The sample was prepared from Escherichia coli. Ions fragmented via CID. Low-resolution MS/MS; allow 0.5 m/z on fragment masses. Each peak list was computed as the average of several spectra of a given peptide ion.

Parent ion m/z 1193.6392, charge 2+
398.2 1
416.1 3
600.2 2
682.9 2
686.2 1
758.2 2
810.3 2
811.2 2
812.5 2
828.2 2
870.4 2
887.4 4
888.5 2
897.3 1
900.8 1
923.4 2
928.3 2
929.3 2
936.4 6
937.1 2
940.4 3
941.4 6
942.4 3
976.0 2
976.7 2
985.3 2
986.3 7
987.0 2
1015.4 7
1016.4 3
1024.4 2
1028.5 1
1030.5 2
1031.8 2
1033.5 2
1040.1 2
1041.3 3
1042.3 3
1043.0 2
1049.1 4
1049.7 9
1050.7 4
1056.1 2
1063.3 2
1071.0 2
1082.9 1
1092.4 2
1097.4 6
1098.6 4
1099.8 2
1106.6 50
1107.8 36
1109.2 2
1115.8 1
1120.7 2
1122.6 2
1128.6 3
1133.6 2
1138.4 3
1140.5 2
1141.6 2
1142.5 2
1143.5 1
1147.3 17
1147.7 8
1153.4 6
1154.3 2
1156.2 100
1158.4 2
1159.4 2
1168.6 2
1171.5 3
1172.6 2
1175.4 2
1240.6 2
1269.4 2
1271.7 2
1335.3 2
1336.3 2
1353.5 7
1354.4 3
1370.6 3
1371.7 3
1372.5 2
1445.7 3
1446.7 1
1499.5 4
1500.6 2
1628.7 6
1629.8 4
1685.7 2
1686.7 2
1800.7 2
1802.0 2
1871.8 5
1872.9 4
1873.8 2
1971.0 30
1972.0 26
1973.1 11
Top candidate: AALESTLAAITESLKEGDAVQLVG
Confidence: 99%
Elemental formula: C103H176N26O38 | Calculated mass: 2385.2639 Da | Intensity explained: 60% | Bond coverage: 13 of 23 | From protein: DNA-binding protein HU-alpha (hupA, P0ACF0) | Location: 23-46 | Residues the ladder does not order: A1-I10, T11-E12
Marked peaks: 416.1: y4 | 887.4: y9 | 888.5: y9 M+1 | 923.4: b10-H2O | 941.4: b10 | 942.4: b10 M+1 | 1015.4: y10 | 1016.4: y10 M+1 | 1024.4: b11-H2O | 1049.7: b21^2+ | 1106.6: b22^2+ | 1128.6: y11 | 1147.3: b23-H2O^2+ or b23-NH3^2+ | 1153.4: b12-H2O | 1154.3: b12-H2O M+1 | 1156.2: b23^2+ | 1171.5: b12 | 1172.6: b12 M+1 | 1353.5: b14-H2O | 1354.4: b14-H2O M+1 | 1445.7: y14 | 1446.7: y14 M+1 | 1628.7: b16 | 1685.7: b17 | 1686.7: b17 M+1 | 1800.7: b18 | 1871.8: b19 | 1872.9: b19 M+1 | 1971.0: b20 | 1972.0: b20 M+1